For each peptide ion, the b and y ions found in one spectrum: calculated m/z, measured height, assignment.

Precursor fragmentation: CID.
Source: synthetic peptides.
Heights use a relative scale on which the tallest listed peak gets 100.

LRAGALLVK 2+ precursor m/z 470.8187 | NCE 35
147.113; 16.00% = y1
246.181; 21.00% = y2
270.192; 4.00% = b2
291.690; 2.00% = b6++
341.230; 2.00% = b3
348.232; 5.00% = b7++
359.265; 5.00% = y3
397.766; 1.00% = b8++
398.251; 2.00% = b4
414.277; 3.00% = y8++
582.372; 34.01% = b6
600.408; 2.00% = y6
671.445; 11.00% = y7
695.456; 100.00% = b7
794.525; 83.01% = b8

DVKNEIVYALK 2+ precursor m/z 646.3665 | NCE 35
260.197; 3.00% = y2
331.234; 4.00% = y3
343.198; 2.00% = b3
399.721; 2.00% = b7++
457.241; 5.00% = b4
481.253; 1.00% = b8++
494.297; 20.00% = y4
516.772; 1.00% = b9++
539.319; 58.01% = y9++
586.283; 6.00% = b5
588.853; 100.00% = y10++
593.366; 8.00% = y5
699.367; 2.00% = b6
706.450; 12.00% = y6
798.436; 4.00% = b7
835.492; 14.00% = y7
949.535; 50.00% = y8
961.499; 2.00% = b8
1032.536; 4.00% = b9
1077.630; 5.00% = y9
1145.620; 5.00% = b10

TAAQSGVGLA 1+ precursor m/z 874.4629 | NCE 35
372.188; 3.00% = b4
416.250; 4.00% = y5
459.220; 3.00% = b5
503.282; 12.00% = y6
516.241; 4.00% = b6
615.310; 37.01% = b7
631.341; 7.00% = y7
672.331; 10.00% = b8
702.378; 13.00% = y8
785.415; 100.00% = b9

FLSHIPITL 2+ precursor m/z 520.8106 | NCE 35
233.150; 60.99% = y2
243.129; 2.00% = b4++
261.160; 6.00% = b2
346.234; 2.00% = y3
348.192; 1.00% = b3
390.734; 14.00% = y7++
404.739; 3.00% = b7++
443.286; 36.01% = y4
455.263; 74.02% = b8++
485.251; 3.00% = b4
556.370; 3.00% = y5
598.335; 42.99% = b5
693.429; 1.00% = y6
695.388; 4.00% = b6
780.461; 23.00% = y7
808.472; 100.00% = b7
909.519; 36.01% = b8

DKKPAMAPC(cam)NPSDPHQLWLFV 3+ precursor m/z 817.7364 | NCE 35
265.155; 8.00% = y2
372.224; 3.00% = b3
378.239; 2.00% = y3
471.763; 2.00% = y7++
500.241; 2.00% = b9++
540.314; 1.00% = b5
557.263; 6.00% = b10++
564.318; 3.00% = y4
605.789; 1.00% = b11++
621.319; 1.00% = y10++
649.305; 3.00% = b12++
669.846; 4.00% = y11++
671.354; 10.00% = b6
677.402; 4.00% = y5
706.818; 62.01% = b13++
726.867; 4.00% = y12++
742.392; 16.00% = b7
755.345; 2.00% = b14++
805.461; 1.00% = y6
806.882; 4.00% = y13++
823.874; 1.00% = b15++
855.409; 9.00% = y14++
887.904; 6.00% = b16++
890.927; 3.00% = y15++
942.520; 1.00% = y7
944.446; 18.99% = b17++
956.448; 3.00% = y16++
999.475; 2.00% = b9
1037.485; 37.99% = b18++
1039.572; 23.00% = y8
1040.493; 23.00% = y18++
1094.027; 100.00% = b19++
1104.540; 4.00% = y19++
1113.518; 5.00% = b10
1154.599; 2.00% = y9
1167.562; 16.00% = b20++
1168.588; 15.00% = y20++
1338.684; 3.00% = y11
1412.630; 2.00% = b13

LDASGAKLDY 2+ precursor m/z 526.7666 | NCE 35
182.081; 23.00% = y1
229.118; 50.00% = b2
297.108; 17.00% = y2
300.155; 21.00% = b3
387.187; 17.00% = b4
410.192; 4.00% = y3
412.711; 9.00% = y8++
436.230; 18.99% = b9++
444.209; 6.00% = b5
470.225; 2.00% = y9++
515.246; 10.00% = b6
538.287; 20.00% = y4
609.324; 15.00% = y5
643.341; 12.00% = b7
666.346; 72.02% = y6
753.378; 56.98% = y7
756.425; 24.00% = b8
824.415; 100.00% = y8
871.452; 68.99% = b9
939.442; 12.00% = y9

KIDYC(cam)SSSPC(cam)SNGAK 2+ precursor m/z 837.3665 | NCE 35
275.171; 8.00% = y3
357.213; 29.00% = b3
367.169; 1.00% = y7++
389.214; 8.00% = y4
476.246; 21.00% = y5
497.717; 4.00% = y10++
520.277; 13.00% = b4
599.747; 2.00% = b10++
636.277; 6.00% = y6
643.263; 1.00% = b11++
659.264; 5.00% = y12++
680.307; 17.00% = b5
700.284; 9.00% = b12++
716.777; 20.00% = y13++
728.795; 7.00% = b13++
733.330; 100.00% = y7
764.314; 13.00% = b14++
767.339; 11.00% = b6
773.319; 18.99% = y14++
820.362; 83.98% = y8
854.371; 7.00% = b7
907.394; 37.99% = y9
941.403; 35.01% = b8
994.426; 73.00% = y10
1038.456; 4.00% = b9
1154.457; 54.00% = y11
1198.487; 5.00% = b10
1285.519; 4.00% = b11
1317.520; 68.99% = y12
1399.562; 6.00% = b12
1432.547; 72.02% = y13
1527.620; 12.00% = b14
1545.631; 18.99% = y14

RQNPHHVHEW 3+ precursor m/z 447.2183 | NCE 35
205.097; 11.00% = y1
248.635; 2.00% = b4++
285.167; 5.00% = b2
317.164; 9.00% = b5++
334.140; 8.00% = y2
354.167; 18.01% = y5++
385.694; 31.01% = b6++
399.210; 12.00% = b3
435.228; 34.01% = b7++
471.199; 12.00% = y3
496.263; 6.00% = b4
503.758; 79.98% = b8++
568.279; 100.00% = b9++
570.267; 10.00% = y4
633.322; 18.99% = b5
707.326; 13.00% = y5
770.380; 4.00% = b6
869.449; 13.00% = b7

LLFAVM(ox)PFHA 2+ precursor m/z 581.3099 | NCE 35
227.175; 27.59% = b2
359.173; 6.90% = y6++
374.244; 22.41% = b3
445.281; 29.31% = b4
471.235; 60.35% = y4
524.768; 20.69% = y9++
536.786; 25.86% = b9++
544.349; 36.20% = b5
618.270; 60.35% = y5
691.385; 43.10% = b6
717.339; 62.08% = y6
788.438; 50.00% = b7
935.506; 100.00% = b8

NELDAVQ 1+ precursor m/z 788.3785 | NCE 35
244.093; 2.00% = b2
317.182; 1.00% = y3
357.177; 5.00% = b3
432.209; 3.00% = y4
472.204; 8.00% = b4
543.241; 24.00% = b5
545.293; 6.00% = y5
642.309; 100.00% = b6
674.336; 1.00% = y6

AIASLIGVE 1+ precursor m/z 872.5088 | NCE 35
343.198; 3.00% = b4
417.234; 9.00% = y4
456.282; 13.00% = b5
530.318; 4.00% = y5
569.366; 32.01% = b6
617.350; 3.00% = y6
626.387; 26.00% = b7
688.388; 2.00% = y7
725.456; 100.00% = b8

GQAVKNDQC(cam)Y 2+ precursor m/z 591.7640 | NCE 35
182.081; 25.93% = y1
186.087; 29.64% = b2
257.124; 62.94% = b3
342.112; 77.78% = y2
356.193; 44.43% = b4
357.182; 22.22% = b7++
414.171; 22.22% = y6++
421.212; 29.64% = b8++
470.170; 18.52% = y3
484.288; 51.86% = b5
499.224; 37.04% = y8++
501.227; 100.00% = b9++
563.253; 18.52% = y9++
699.240; 22.22% = y5
713.358; 18.52% = b7
827.335; 92.58% = y6
841.416; 55.57% = b8
926.404; 40.75% = y7
997.441; 81.49% = y8
1001.447; 22.22% = b9